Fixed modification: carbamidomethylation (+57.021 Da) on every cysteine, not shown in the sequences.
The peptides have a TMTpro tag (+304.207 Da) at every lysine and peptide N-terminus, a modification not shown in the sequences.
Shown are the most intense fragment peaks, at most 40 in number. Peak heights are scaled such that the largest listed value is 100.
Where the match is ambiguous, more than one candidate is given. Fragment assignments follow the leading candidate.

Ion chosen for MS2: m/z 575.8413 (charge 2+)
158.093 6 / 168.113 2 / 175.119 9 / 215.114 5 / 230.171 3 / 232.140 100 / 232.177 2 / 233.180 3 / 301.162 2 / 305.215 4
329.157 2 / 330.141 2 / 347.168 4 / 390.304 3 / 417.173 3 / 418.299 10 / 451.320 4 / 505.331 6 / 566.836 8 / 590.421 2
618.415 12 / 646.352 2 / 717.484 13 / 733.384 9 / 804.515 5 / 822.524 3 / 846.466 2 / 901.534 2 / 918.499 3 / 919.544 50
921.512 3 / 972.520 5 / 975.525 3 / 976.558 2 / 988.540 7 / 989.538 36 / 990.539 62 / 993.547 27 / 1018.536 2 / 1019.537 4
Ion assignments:
m/z 175.119: y1+ +R
m/z 232.140: y2+ +G
m/z 347.168: y3+ +N[+0.9840]
m/z 646.352: y6+ +LVS
m/z 733.384: y7+ +S
m/z 418.299: b1+ +L
m/z 505.331: b2+ +S
m/z 618.415: b3+ +L
m/z 717.484: b4+ +V
m/z 804.515: b5+ +S
m/z 919.544: b6+ +N[+0.9840]
m/z 976.558: b7+ +G
m/z 158.093: y1-NH3+
m/z 215.114: y2-NH3+
m/z 329.157: y3-H2O+
m/z 330.141: y3-NH3+
m/z 417.173: y4-NH3+
m/z 901.534: b6-H2O+
m/z 390.304: a1+
m/z 590.421: a3+
m/z 566.836: p-H2O++
m/z 305.215: intact tag
Candidate peptides:
* LSLVSN[+0.9840]GR 99%
Chemical formula: C43[13C]7H88N12[15N]2O16
Theoretical neutral mass: 1149.6678 Da
Error: +0.2 ppm
Matched intensity: 60%
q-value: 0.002
Species: Mus musculus
Observed mass: 1149.668 Da

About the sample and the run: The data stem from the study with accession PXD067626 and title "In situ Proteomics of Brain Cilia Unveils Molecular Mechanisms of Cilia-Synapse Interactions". Sample from Mus musculus. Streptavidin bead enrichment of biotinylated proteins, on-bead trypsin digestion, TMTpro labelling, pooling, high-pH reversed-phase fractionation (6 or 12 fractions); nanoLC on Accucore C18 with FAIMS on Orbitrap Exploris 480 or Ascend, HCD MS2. Recorded for this sample: extract: streptavidin-enriched biotinylated proteins; fraction: fraction 7. Cleaved with trypsin. Peptides were fragmented with HCD.